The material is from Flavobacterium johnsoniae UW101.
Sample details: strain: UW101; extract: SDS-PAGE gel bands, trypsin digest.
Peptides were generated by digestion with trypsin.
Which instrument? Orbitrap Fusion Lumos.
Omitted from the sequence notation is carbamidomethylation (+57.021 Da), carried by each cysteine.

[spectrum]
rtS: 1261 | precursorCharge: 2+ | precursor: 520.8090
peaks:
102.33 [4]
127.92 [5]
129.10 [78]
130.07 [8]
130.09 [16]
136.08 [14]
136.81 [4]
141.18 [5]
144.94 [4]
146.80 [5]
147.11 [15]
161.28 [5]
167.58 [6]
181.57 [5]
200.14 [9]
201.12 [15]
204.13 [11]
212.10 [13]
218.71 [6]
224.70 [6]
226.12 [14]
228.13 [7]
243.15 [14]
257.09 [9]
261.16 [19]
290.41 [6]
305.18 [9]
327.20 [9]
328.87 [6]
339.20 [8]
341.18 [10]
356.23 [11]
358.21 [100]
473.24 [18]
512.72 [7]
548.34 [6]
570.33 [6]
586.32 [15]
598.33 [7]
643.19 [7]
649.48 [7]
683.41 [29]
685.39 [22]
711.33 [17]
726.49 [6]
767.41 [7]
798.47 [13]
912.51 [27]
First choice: KNIVIDPNK
Reliability: 99%
Modified residues: none; Molecular formula: C46H81N13O14; Monoisotopic mass: 1039.6026 Da; Explained intensity: 69%; Backbone bonds with an ion: 8 of 8; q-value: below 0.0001; Organism: Flavobacterium johnsoniae; Observed mass: 1039.603 Da; Order not shown by the fragments: none
Peak identities:
m/z 147.11: y1
m/z 261.16: y2
m/z 358.21: y3
m/z 473.24: y4
m/z 586.32: y5
m/z 685.39: y6
m/z 798.47: y7
m/z 912.51: y8
m/z 243.15: b2
m/z 356.23: b3
m/z 683.41: b6
m/z 129.10: y1-18
m/z 130.09: y1-17
m/z 341.18: y3-17
m/z 226.12: b2-17
m/z 339.20: b3-17
m/z 200.14: int(NI-28)
m/z 212.10: int(PN)
m/z 228.13: int(NI)
m/z 327.20: int(NIV)